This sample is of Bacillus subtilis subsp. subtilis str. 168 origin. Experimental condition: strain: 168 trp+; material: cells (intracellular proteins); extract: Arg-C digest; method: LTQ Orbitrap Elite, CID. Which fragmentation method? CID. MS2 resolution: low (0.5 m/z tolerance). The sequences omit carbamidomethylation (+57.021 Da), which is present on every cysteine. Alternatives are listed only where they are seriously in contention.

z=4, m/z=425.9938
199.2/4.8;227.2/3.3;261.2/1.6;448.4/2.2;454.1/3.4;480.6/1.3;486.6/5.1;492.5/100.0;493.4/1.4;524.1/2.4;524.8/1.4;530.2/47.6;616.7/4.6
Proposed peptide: ILDQSAEKIVETAKR, 90%
Precursor error: -0.4 ppm; Bonds covered: 4 of 14; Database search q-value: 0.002; Protein: Small ribosomal subunit protein uS10 (rpsJ, P21471); Taxon: Bacillus subtilis; Precursor neutral mass: 1699.946 Da; Stretches of unproven order: S5-R15
Fragment annotation:
a2 199.2
b2 227.2
y12^3 454.1
y13^3 492.5
y14^3 530.2
y11^2 616.7